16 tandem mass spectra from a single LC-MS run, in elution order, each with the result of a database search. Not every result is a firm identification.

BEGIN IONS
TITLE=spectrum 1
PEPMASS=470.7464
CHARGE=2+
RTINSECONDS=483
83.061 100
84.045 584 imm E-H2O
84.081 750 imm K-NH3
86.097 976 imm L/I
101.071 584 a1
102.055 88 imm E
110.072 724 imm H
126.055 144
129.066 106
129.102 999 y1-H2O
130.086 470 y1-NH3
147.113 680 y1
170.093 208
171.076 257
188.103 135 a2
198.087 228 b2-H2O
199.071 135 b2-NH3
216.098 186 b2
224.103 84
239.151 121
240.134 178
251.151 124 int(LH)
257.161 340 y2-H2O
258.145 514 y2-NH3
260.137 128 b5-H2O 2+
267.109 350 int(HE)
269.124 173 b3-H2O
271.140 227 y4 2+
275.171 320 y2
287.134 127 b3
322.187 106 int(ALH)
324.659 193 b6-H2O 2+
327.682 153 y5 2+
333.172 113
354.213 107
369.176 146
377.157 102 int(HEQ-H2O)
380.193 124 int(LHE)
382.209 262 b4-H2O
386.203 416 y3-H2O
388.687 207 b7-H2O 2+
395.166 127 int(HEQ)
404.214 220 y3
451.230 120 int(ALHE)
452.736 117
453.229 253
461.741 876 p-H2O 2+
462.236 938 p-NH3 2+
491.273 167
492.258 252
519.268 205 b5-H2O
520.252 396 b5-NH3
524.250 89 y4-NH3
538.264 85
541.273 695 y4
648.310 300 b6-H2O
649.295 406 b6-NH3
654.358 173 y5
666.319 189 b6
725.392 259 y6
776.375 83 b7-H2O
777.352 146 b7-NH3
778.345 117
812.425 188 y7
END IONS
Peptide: QSALHEQK
Estimated probability: 99%
Calculated monoisotopic mass: 939.4774 Da | Bonds covered: 7 of 7

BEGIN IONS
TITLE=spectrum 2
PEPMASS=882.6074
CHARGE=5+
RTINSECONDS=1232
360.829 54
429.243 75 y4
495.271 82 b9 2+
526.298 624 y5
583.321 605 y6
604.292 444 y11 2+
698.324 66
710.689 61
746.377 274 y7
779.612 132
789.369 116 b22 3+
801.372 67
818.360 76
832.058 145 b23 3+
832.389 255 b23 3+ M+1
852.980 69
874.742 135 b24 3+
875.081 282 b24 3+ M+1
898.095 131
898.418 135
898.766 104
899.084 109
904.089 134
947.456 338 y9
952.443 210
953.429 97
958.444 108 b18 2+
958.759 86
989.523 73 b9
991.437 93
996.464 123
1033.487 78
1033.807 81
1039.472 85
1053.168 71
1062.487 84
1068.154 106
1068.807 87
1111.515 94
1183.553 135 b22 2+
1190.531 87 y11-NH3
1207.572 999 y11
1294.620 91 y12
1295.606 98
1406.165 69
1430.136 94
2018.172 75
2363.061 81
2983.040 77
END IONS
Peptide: KQPHGGQQKPSYGSGYQSHQGQQQSYNQSPYSNYGPPQGK with an M+1 precursor
Estimated probability: 50%
Alternative assignments: KQPHGGQQKPSYGSGYQSHQGQQQSYN(deam)QSPYSNYGPPQGK (15%); KQPHGGQQKPSYGSGYQSHQGQQQ(deam)SYNQSPYSNYGPPQGK (5%); KQPHGGQQKPSYGSGYQSHQGQQ(deam)QSYNQSPYSNYGPPQGK (5%); something unlisted (25%)

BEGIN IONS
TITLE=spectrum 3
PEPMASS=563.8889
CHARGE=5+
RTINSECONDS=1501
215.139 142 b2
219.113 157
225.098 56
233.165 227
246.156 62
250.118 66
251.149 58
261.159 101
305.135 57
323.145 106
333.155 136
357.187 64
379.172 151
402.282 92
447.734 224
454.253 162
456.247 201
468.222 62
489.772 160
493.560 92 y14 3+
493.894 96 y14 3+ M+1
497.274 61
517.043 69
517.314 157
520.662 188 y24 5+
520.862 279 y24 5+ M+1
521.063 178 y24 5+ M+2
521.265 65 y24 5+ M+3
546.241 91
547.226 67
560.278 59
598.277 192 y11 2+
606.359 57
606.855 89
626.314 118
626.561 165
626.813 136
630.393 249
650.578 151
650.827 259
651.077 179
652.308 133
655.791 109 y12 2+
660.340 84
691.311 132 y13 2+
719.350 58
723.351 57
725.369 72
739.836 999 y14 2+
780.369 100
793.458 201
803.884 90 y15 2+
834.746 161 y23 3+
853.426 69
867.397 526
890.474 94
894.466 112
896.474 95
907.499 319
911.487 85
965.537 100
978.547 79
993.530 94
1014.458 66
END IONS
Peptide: TLPGMNRPIQVKPADSESRGGSSC(cam)LR with an M+2 precursor
Estimated probability: 80%
Alternative assignments: TLPGMN(deam)RPIQVKPADSESRGGSSC(cam)LR with an M+1 precursor (5%)

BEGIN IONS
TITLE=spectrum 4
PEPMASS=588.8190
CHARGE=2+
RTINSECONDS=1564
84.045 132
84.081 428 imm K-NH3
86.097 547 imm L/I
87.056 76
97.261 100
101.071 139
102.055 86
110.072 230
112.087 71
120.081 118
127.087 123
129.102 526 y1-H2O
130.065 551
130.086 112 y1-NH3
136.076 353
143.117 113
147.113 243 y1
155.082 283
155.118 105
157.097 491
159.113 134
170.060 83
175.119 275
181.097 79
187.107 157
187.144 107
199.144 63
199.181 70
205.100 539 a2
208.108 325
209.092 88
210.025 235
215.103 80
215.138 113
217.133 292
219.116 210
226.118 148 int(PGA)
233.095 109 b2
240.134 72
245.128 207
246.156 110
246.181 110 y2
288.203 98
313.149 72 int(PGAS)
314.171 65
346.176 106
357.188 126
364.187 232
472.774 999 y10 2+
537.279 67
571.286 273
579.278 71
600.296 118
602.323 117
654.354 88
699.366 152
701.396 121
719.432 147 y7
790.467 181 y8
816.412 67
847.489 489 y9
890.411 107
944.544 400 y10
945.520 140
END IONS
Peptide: TMPGASSSLVVK
Estimated probability: 99%
Calculated monoisotopic mass: 1175.6220 Da | Bonds covered: 6 of 11

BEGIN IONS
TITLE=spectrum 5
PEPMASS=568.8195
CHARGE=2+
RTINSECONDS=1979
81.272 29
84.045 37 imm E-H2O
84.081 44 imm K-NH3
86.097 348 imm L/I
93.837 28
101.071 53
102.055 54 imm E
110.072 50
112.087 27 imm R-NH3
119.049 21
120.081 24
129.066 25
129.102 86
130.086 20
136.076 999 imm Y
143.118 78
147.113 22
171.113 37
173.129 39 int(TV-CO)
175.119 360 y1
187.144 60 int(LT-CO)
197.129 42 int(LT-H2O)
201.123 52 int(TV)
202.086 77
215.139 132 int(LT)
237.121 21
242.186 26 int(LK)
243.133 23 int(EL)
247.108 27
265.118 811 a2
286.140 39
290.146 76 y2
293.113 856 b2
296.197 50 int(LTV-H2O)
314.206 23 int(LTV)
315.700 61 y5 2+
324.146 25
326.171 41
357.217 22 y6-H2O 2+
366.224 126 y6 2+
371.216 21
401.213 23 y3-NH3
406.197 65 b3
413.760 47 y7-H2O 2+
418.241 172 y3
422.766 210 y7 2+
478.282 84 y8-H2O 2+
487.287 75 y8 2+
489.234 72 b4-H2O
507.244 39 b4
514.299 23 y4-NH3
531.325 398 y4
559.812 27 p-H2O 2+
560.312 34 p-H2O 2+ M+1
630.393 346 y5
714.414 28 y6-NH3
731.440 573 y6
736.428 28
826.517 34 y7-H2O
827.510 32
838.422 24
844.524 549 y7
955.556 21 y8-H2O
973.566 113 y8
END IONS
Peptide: YELTVLKDR
Estimated probability: 99%
Calculated monoisotopic mass: 1135.6237 Da | Bonds covered: 8 of 8

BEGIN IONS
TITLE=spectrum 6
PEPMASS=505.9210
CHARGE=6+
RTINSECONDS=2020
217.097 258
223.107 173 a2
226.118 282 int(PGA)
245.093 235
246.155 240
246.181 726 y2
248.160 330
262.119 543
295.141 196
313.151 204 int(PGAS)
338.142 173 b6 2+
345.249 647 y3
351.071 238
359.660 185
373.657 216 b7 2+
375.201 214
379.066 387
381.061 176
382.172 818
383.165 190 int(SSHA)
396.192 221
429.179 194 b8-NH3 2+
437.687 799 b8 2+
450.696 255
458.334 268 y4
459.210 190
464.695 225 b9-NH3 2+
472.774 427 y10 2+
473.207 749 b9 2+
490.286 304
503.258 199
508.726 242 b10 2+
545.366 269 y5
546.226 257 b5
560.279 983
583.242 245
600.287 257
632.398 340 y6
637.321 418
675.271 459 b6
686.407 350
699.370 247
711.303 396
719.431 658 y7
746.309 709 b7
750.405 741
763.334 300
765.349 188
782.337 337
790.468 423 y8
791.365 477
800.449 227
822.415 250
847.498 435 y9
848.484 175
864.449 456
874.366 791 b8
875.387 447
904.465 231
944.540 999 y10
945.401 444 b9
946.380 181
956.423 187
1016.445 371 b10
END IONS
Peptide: YSSHAEAQAAINALHGSQTM(ox)PGASSSLVVK with an M+2 precursor
Estimated probability: 95%
Calculated monoisotopic mass: 3027.4720 Da | Bonds covered: 15 of 29

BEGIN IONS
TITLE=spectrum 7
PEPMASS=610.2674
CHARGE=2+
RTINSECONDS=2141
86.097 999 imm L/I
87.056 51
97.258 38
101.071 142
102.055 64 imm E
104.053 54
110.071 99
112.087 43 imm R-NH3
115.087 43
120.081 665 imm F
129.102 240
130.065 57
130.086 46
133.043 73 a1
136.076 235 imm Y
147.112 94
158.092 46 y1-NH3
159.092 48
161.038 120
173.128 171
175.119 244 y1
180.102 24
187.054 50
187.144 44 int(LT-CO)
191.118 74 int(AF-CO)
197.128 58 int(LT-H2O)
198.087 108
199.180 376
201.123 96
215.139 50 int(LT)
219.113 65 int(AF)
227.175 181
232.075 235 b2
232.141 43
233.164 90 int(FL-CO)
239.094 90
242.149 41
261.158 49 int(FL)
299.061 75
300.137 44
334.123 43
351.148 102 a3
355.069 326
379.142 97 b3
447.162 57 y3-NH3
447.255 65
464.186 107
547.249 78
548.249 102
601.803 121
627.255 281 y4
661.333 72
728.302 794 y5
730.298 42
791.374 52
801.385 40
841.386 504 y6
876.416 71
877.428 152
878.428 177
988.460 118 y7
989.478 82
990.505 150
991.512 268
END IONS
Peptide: C(cam)AFLTYC(cam)ER
Estimated probability: 99%
Calculated monoisotopic mass: 1218.5162 Da | Bonds covered: 5 of 8

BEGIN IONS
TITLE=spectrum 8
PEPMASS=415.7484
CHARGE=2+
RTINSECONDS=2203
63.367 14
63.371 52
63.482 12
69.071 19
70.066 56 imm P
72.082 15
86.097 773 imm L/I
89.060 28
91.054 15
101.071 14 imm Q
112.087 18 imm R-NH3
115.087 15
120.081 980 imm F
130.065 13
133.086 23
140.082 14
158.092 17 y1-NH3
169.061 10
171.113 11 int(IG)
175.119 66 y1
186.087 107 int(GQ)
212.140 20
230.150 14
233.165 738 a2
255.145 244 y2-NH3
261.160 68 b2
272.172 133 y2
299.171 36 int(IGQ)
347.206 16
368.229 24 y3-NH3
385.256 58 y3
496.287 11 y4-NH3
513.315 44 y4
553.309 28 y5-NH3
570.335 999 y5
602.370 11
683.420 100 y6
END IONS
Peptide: FIGQIPR
Estimated probability: 99%
Calculated monoisotopic mass: 829.4810 Da | Bonds covered: 6 of 6

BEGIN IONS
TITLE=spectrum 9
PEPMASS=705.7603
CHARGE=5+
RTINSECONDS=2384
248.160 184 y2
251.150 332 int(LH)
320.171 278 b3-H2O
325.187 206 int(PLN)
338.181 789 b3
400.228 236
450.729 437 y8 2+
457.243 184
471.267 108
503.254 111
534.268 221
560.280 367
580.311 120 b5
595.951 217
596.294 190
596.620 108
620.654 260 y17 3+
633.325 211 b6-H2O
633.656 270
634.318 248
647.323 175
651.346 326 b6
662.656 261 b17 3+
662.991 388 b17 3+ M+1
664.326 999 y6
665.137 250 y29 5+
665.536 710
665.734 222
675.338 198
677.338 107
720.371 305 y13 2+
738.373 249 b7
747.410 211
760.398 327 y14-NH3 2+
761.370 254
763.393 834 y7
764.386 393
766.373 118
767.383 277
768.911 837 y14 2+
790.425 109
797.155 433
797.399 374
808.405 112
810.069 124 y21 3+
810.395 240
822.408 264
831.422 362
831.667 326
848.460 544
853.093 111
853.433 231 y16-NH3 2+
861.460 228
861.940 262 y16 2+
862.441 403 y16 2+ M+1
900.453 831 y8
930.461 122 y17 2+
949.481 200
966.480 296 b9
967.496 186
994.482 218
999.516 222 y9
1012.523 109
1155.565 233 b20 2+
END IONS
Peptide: SLHLEASLDKELYYHGEPLNVNVHVTNNSTK with an M+3 precursor
Estimated probability: 99%
Calculated monoisotopic mass: 3520.7587 Da | Bonds covered: 17 of 30

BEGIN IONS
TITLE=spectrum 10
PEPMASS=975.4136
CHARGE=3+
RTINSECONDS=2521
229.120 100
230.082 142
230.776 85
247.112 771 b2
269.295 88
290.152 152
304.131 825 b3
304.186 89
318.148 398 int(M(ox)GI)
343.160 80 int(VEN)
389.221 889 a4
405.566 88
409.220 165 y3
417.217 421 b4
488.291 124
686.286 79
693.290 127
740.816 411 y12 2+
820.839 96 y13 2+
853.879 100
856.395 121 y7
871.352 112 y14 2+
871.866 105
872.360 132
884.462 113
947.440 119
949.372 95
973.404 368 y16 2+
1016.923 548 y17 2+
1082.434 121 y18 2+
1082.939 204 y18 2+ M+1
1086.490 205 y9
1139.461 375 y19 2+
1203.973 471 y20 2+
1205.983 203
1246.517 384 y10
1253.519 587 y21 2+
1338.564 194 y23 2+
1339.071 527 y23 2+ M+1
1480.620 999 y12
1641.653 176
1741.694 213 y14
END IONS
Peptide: VM(ox)GIVENMSGFTC(cam)PHC(cam)TEC(cam)TSVFSR with an M+2 precursor
Estimated probability: 90%
Calculated monoisotopic mass: 2921.2275 Da | Bonds covered: 15 of 24

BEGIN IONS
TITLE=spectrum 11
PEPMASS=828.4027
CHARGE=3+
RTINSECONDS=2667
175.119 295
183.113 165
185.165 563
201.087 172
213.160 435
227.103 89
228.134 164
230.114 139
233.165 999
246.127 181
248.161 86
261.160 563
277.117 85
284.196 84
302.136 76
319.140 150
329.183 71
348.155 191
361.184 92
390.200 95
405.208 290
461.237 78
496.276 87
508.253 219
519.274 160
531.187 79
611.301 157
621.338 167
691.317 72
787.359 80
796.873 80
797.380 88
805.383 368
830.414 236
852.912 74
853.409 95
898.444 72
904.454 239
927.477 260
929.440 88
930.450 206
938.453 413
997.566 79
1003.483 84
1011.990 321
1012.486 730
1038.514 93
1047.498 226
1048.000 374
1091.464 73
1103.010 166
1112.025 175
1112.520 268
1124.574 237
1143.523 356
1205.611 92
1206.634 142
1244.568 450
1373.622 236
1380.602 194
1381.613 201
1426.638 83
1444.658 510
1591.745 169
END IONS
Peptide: no reliable match

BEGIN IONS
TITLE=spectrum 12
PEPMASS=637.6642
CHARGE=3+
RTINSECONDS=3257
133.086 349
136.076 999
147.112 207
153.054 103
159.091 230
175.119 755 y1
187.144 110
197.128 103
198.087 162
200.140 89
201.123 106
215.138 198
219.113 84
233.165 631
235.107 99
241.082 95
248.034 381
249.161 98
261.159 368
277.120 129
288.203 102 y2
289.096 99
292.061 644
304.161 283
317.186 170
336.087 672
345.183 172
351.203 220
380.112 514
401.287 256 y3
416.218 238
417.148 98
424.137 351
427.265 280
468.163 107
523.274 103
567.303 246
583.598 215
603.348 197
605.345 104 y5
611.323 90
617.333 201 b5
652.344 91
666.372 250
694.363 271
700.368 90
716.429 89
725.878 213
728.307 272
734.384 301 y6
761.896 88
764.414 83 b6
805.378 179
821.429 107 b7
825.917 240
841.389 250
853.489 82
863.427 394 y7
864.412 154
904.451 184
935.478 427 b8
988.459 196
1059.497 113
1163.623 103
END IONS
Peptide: RLFEAFGNIEECTILR
Estimated probability: 99%
Calculated monoisotopic mass: 1909.9720 Da | Bonds covered: 10 of 15

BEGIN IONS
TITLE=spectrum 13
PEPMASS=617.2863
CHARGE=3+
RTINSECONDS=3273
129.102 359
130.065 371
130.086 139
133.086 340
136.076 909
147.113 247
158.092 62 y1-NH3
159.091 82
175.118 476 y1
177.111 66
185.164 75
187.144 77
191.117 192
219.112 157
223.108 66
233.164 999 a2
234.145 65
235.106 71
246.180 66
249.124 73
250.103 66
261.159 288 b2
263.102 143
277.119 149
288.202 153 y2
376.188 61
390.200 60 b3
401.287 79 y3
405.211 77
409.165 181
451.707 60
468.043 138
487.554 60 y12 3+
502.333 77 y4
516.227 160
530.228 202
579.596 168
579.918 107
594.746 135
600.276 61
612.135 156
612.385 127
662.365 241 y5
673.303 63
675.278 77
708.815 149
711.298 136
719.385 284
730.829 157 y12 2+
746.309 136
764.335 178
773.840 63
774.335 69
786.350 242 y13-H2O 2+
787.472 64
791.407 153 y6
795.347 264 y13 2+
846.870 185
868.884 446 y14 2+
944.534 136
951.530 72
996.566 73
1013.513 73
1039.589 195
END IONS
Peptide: LFEAFGNIEEC(cam)TILR plus a calcium ion in place of two protons (+37.947 Da), site not determined
Estimated probability: 90%

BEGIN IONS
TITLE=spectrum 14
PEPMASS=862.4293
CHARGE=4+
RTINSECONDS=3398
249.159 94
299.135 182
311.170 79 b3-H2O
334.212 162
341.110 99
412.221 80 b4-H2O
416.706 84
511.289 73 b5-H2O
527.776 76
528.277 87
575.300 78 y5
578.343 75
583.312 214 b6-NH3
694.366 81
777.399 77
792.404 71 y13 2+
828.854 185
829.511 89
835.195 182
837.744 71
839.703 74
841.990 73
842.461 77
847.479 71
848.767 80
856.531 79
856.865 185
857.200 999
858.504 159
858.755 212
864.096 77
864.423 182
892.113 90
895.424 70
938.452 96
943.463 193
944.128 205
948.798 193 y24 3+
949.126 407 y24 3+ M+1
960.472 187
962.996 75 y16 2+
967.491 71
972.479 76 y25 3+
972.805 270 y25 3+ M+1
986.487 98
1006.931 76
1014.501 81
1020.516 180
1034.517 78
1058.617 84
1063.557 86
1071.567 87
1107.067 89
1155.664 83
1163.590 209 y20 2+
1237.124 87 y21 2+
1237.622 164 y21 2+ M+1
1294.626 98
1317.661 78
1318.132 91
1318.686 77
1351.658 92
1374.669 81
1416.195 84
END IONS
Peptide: LSQTVAPNC(cam)FNSSINNIHEMEIQLKDALEK with an M+3 precursor
Estimated probability: 40%
Alternative assignments: LSQTVAPN(deam)C(cam)FNSSINNIHEMEIQLKDALEK with an M+2 precursor (10%); something unlisted (50%)

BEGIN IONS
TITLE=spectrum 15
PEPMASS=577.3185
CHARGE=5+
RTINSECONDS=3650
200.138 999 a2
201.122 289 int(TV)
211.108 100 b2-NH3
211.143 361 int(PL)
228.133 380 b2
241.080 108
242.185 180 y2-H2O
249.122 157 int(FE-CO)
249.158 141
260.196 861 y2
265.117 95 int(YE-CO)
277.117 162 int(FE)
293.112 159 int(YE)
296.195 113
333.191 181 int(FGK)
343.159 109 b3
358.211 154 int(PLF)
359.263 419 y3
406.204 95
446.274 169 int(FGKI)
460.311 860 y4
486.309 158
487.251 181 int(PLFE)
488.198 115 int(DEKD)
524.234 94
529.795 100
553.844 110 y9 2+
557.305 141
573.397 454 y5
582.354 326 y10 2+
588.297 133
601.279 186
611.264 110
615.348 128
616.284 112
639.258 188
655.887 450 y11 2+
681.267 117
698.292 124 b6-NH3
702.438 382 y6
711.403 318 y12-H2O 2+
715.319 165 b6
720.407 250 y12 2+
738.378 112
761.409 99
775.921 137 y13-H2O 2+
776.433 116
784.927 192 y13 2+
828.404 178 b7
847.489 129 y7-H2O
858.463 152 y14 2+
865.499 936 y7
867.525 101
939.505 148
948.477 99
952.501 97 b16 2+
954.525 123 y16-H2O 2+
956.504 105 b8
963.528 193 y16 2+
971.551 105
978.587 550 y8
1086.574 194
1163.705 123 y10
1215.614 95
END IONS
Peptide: NLDEKDLKPLFEEFGKIYELTVLK with an M+1 precursor
Estimated probability: 99%
Calculated monoisotopic mass: 2880.5525 Da | Bonds covered: 18 of 23

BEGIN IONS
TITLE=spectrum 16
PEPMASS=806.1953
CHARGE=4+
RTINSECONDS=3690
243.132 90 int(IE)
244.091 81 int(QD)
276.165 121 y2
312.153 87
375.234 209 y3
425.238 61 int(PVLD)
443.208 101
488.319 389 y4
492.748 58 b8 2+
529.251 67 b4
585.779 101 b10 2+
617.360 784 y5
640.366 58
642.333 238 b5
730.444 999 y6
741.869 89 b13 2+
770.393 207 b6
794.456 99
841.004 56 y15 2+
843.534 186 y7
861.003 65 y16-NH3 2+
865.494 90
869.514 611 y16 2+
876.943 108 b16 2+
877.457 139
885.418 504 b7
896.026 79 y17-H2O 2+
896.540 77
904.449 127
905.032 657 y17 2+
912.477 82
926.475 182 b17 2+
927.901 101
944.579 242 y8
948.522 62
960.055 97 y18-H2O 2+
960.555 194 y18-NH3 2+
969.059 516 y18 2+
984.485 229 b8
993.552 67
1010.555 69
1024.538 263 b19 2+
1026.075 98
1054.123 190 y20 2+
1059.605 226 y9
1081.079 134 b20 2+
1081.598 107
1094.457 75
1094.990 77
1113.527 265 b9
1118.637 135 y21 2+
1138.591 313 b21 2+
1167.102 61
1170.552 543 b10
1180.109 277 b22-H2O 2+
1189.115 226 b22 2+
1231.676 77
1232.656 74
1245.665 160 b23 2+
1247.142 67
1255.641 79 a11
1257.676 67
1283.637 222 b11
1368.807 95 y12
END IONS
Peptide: ARDWLQDVEGLQAGGRVPVLDTLIELVTR with an M+2 precursor
Estimated probability: 99%
Calculated monoisotopic mass: 3218.7412 Da | Bonds covered: 22 of 28

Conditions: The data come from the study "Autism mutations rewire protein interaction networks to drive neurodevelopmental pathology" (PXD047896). The specimen is from Homo sapiens. The sample: method: Orbitrap Fusion Lumos, label-free. Enzyme: trypsin. Acquired with HCD fragmentation.